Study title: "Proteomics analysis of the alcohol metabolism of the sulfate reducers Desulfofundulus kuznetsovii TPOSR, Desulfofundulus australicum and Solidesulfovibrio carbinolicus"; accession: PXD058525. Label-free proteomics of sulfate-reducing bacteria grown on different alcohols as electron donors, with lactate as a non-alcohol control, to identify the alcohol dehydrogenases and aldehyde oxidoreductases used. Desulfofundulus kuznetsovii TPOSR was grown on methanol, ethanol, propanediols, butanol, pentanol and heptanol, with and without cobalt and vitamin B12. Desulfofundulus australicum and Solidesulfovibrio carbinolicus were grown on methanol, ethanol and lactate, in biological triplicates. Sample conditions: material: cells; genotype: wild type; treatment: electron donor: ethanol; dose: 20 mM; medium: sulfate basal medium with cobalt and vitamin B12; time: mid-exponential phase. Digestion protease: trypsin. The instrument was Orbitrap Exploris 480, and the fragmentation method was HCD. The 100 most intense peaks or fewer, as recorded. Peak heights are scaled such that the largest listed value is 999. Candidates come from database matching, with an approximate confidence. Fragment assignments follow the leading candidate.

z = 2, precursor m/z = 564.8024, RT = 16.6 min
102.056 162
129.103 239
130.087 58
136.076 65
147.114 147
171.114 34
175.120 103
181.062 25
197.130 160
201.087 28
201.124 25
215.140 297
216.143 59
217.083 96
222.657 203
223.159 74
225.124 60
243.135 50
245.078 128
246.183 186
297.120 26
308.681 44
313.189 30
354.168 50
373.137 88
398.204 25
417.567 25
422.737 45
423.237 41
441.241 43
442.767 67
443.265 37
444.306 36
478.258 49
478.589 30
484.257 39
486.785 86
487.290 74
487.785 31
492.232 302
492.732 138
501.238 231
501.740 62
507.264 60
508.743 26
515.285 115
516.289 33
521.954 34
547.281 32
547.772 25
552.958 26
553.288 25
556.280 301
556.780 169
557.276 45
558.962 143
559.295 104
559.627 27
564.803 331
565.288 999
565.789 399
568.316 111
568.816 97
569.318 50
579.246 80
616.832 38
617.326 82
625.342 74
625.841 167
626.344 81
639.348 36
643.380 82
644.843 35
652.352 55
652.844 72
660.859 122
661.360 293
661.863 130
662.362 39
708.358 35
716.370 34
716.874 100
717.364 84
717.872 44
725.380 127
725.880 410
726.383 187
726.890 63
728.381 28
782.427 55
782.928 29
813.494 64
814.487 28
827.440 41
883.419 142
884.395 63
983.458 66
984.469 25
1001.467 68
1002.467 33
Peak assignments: y1 +K 147.114 | y2 +V 246.183 | y5 +PGD 515.285 | y6 +K 643.380 | y8 +GI 813.494 | y9²⁺ +A 442.767 | b2 +DE 245.078 | b4 +AG 373.137 | b9 883.419 | y1-H2O 129.103 | y1-NH3 130.087 | y6-H2O²⁺ 313.189 | a2 217.083 | parent²⁺ 564.803 | int. KPGD 398.204 | imm E 102.056 | y9²⁺ iso1 443.265 | y5 iso1 516.289
Likeliest peptide: DEAGIKPGDVK (0.99)
Modifications: none
Calculated mass: 1127.5823 Da
Precursor error: +7.1 ppm
Explained intensity: 20%
Bonds covered: 7 of 10
Cleavage: one end was not made by the enzyme
Order taken from the database: D1-E2, P7-D9